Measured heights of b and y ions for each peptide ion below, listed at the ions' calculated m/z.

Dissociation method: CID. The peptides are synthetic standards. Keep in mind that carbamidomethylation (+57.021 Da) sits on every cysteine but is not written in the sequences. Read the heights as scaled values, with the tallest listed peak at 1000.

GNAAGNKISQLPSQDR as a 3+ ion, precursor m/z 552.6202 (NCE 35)
#1 m=602.289 i=1000 = y5
#2 m=527.786 i=854 = b11++
#3 m=671.857 i=415 = y12++
#4 m=707.376 i=402 = y13++
#5 m=742.894 i=251 = y14++
#6 m=301.648 i=204 = y5++
#7 m=505.237 i=97 = y4
#8 m=471.244 i=86 = b10++
#9 m=1054.564 i=82 = b11
#10 m=715.373 i=81 = y6
#11 m=358.190 i=64 = y6++
#12 m=243.109 i=51 = b3
#13 m=522.278 i=47 = y9++
#14 m=314.146 i=46 = b4
#15 m=465.736 i=42 = y8++
#16 m=726.389 i=41 = b8
#17 m=941.480 i=35 = b10
#18 m=643.347 i=33 = y11++
#19 m=613.305 i=30 = b7
#20 m=172.072 i=29 = b2
#21 m=813.421 i=24 = b9
#22 m=930.464 i=22 = y8
#23 m=741.371 i=21 = b15++
#24 m=843.432 i=20 = y7
#25 m=422.220 i=20 = y7++
#26 m=407.214 i=17 = b9++
#27 m=418.204 i=17 = y3
#28 m=586.325 i=16 = y10++
#29 m=576.312 i=16 = b12++
#30 m=371.167 i=13 = b5
#31 m=619.828 i=11 = b13++
#32 m=363.698 i=9 = b8++
#33 m=290.146 i=9 = y2
#34 m=683.857 i=9 = b14++
#35 m=485.210 i=8 = b6
#36 m=175.119 i=6 = y1
#37 m=253.122 i=2 = y4++
#38 m=307.156 i=1 = b7++

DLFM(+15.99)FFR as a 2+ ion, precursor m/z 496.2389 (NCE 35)
#1 m=382.183 i=1000 = y5++
#2 m=763.360 i=798 = y5
#3 m=616.291 i=384 = y4
#4 m=469.256 i=273 = y3
#5 m=229.118 i=217 = b2
#6 m=523.222 i=123 = b4
#7 m=376.187 i=123 = b3
#8 m=322.187 i=111 = y2
#9 m=817.359 i=100 = b6
#10 m=670.291 i=73 = b5
#11 m=175.119 i=60 = y1
#12 m=438.725 i=55 = y6++
#13 m=308.649 i=3 = y4++

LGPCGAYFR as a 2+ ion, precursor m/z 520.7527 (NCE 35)
#1 m=435.700 i=1000 = y7++
#2 m=464.211 i=197 = y8++
#3 m=613.309 i=117 = y5
#4 m=485.218 i=42 = b5
#5 m=485.251 i=42 = y3
#6 m=773.340 i=36 = y6
#7 m=870.393 i=35 = y7
#8 m=556.255 i=32 = b6
#9 m=556.288 i=32 = y4
#10 m=927.414 i=22 = y8
#11 m=428.196 i=19 = b4
#12 m=322.187 i=16 = y2
#13 m=387.174 i=9 = y6++
#14 m=719.318 i=8 = b7
#15 m=866.387 i=8 = b8
#16 m=175.119 i=7 = y1
#17 m=171.113 i=4 = b2
#18 m=268.166 i=3 = b3
#19 m=307.158 i=1 = y5++

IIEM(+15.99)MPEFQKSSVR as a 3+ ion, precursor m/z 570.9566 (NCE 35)
#1 m=742.847 i=1000 = y12++
#2 m=539.288 i=174 = y9++
#3 m=678.326 i=156 = y11++
#4 m=604.808 i=75 = y10++
#5 m=227.175 i=57 = b2
#6 m=799.389 i=51 = y13++
#7 m=634.294 i=24 = b5
#8 m=426.240 i=24 = y7++
#9 m=503.253 i=17 = b4
#10 m=356.218 i=17 = b3
#11 m=490.762 i=13 = y8++
#12 m=448.251 i=11 = y4
#13 m=175.119 i=8 = y1
#14 m=1077.569 i=6 = y9
#15 m=860.389 i=6 = b7
#16 m=361.219 i=3 = y3
#17 m=576.346 i=3 = y5
#18 m=274.187 i=2 = y2
#19 m=851.473 i=2 = y7
#20 m=675.825 i=2 = b11++
#21 m=719.341 i=2 = b12++
#22 m=352.706 i=1 = y6++
#23 m=980.516 i=1 = y8
#24 m=704.405 i=1 = y6
#25 m=1208.609 i=1 = y10
#26 m=1007.458 i=1 = b8
#27 m=632.309 i=1 = b10++
#28 m=1135.516 i=1 = b9
#29 m=181.113 i=1 = y3++
#30 m=1263.611 i=1 = b10

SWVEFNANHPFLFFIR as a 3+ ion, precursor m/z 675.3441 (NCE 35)
#1 m=875.957 i=1000 = y14++
#2 m=826.423 i=411 = y13++
#3 m=274.119 i=198 = b2
#4 m=761.901 i=170 = y12++
#5 m=688.367 i=67 = y11++
#6 m=763.341 i=64 = b6
#7 m=631.346 i=56 = y10++
#8 m=373.187 i=53 = b3
#9 m=595.827 i=39 = y9++
#10 m=502.230 i=37 = b4
#11 m=649.298 i=27 = b5
#12 m=538.806 i=22 = y8++
#13 m=939.545 i=14 = y7
#14 m=582.340 i=12 = y4
#15 m=834.378 i=10 = b7
#16 m=695.424 i=9 = y5
#17 m=435.271 i=9 = y3
#18 m=470.276 i=6 = y7++
#19 m=543.244 i=5 = b9++
#20 m=795.380 i=4 = b13++
#21 m=665.304 i=4 = b11++
#22 m=842.492 i=3 = y6
#23 m=948.421 i=3 = b8
#24 m=925.457 i=2 = b15++
#25 m=1085.480 i=2 = b9
#26 m=348.216 i=2 = y5++
#27 m=1076.604 i=2 = y8
#28 m=721.846 i=1 = b12++
#29 m=288.203 i=1 = y2
#30 m=1190.647 i=1 = y9
#31 m=291.674 i=1 = y4++
#32 m=218.139 i=1 = y3++
#33 m=968.996 i=1 = y15++

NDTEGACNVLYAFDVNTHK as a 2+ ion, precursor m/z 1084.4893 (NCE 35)
#1 m=1207.611 i=1000 = y10
#2 m=931.463 i=968 = y8
#3 m=969.954 i=702 = y17++
#4 m=1094.526 i=553 = y9
#5 m=860.426 i=500 = y7
#6 m=961.368 i=436 = b9
#7 m=1580.753 i=296 = y13
#8 m=713.358 i=294 = y6
#9 m=1420.722 i=286 = y12
#10 m=854.909 i=254 = y15++
#11 m=598.331 i=216 = y5
#12 m=1306.679 i=191 = y11
#13 m=1074.452 i=188 = b10
#14 m=1237.515 i=164 = b11
#15 m=1308.552 i=143 = b12
#16 m=499.262 i=131 = y4
#17 m=1708.811 i=125 = y15
#18 m=1027.468 i=103 = y18++
#19 m=1011.437 i=97 = b18++
#20 m=1570.648 i=93 = b14
#21 m=919.431 i=87 = y16++
#22 m=862.300 i=70 = b8
#23 m=1455.621 i=69 = b13
#24 m=1669.716 i=68 = b15
#25 m=1651.790 i=57 = y14
#26 m=748.257 i=57 = b7
#27 m=588.226 i=51 = b6
#28 m=790.880 i=47 = y13++
#29 m=385.219 i=38 = y3
#30 m=826.398 i=36 = y14++
#31 m=710.865 i=29 = y12++
#32 m=1783.759 i=18 = b16
#33 m=1837.854 i=10 = y16
#34 m=517.189 i=10 = b5
#35 m=604.309 i=6 = y10++
#36 m=653.843 i=5 = y11++
#37 m=331.125 i=4 = b3

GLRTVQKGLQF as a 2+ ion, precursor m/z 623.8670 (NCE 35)
#1 m=541.327 i=1000 = b10++
#2 m=592.345 i=535 = y5
#3 m=527.330 i=361 = b5
#4 m=953.589 i=277 = b9
#5 m=783.484 i=247 = b7
#6 m=655.389 i=227 = b6
#7 m=595.356 i=135 = y10++
#8 m=1081.648 i=76 = b10
#9 m=477.298 i=72 = b9++
#10 m=294.145 i=72 = y2
#11 m=410.240 i=67 = y7++
#12 m=327.214 i=57 = b3
#13 m=428.262 i=40 = b4
#14 m=420.756 i=37 = b8++
#15 m=840.505 i=31 = b8
#16 m=920.520 i=30 = y8
#17 m=392.245 i=30 = b7++
#18 m=464.250 i=29 = y4
#19 m=720.404 i=27 = y6
#20 m=407.229 i=25 = y3
#21 m=538.814 i=22 = y9++
#22 m=328.198 i=22 = b6++
#23 m=264.169 i=19 = b5++
#24 m=819.472 i=11 = y7
#25 m=1076.621 i=7 = y9

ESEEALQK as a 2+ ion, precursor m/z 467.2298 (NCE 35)
#1 m=804.410 i=1000 = y7
#2 m=388.255 i=785 = y3
#3 m=147.113 i=737 = y1
#4 m=546.204 i=636 = b5
#5 m=275.171 i=623 = y2
#6 m=588.335 i=479 = y5
#7 m=359.193 i=462 = y6++
#8 m=787.347 i=204 = b7
#9 m=217.082 i=182 = b2
#10 m=402.709 i=164 = y7++
#11 m=346.124 i=160 = b3
#12 m=717.378 i=106 = y6
#13 m=475.167 i=94 = b4
#14 m=659.288 i=90 = b6
#15 m=230.150 i=68 = y4++
#16 m=294.671 i=50 = y5++